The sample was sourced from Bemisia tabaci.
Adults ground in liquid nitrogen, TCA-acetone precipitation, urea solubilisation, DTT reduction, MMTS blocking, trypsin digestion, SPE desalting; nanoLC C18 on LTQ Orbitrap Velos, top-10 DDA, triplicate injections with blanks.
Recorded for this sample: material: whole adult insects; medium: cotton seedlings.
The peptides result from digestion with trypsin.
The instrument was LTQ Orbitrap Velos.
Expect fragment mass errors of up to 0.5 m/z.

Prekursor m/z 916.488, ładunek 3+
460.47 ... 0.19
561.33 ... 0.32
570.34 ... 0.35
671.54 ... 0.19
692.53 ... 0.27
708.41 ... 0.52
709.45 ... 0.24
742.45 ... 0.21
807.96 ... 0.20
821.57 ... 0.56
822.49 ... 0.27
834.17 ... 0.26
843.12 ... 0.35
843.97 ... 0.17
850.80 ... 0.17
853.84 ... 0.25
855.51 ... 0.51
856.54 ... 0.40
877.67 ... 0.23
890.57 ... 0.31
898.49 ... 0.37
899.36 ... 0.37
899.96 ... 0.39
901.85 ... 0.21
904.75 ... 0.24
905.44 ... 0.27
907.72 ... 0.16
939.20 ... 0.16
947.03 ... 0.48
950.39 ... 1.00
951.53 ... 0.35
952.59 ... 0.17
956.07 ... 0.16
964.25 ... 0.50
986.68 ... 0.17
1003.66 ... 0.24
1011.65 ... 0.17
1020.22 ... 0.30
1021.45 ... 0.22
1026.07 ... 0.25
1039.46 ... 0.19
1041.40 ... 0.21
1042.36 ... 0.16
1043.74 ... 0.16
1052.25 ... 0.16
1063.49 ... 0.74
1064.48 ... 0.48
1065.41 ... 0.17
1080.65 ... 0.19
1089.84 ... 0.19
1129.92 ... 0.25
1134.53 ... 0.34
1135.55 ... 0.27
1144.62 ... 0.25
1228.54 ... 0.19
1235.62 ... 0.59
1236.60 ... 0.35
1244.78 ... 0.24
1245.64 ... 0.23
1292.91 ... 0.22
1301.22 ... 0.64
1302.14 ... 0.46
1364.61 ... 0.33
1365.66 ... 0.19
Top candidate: KQEAITALGENN(+0.98)IETAIELFTEAIK (prob. 50%); alternatively KQEAITALGEN(+0.98)NIETAIELFTEAIK (prob. 45%)
The peaks do not settle the modification site.
From protein: STI1 domain-containing protein (BEMITA_LOCUS6957, A0A9P0ABE8)
Taxon: Bemisia tabaci
Precursor neutral mass: 2746.442 Da
What each peak is, assuming the first: 460.47 is y4 | 561.33 is y5 | 708.41 is y6 | 821.57 is y7 | 950.39 is y8 | 1063.49 is y9 | 1134.53 is y10 | 1235.62 is y11 | 1364.61 is y12 | 853.84 is y15++ | 947.03 is y17++ | 1003.66 is y18++ | 1039.46 is y19++ | 1089.84 is y20++ | 570.34 is b5 | 671.54 is b6 | 742.45 is b7 | 855.51 is b8 | 1041.40 is b10 | 692.53 is b13++ | 843.12 is b16++ | 899.96 is b17++ | 964.25 is b18++ | 1144.62 is b21++ | 1244.78 is b23++ | 1301.22 is b24++ | 1011.65 is b19-H2O++ | 709.45 is y6 iso1 | 822.49 is y7 iso1 | 951.53 is y8 iso1 | 1042.36 is b10 iso1 | 1064.48 is y9 iso1 | 1135.55 is y10 iso1 | 1236.60 is y11 iso1 | 1365.66 is y12 iso1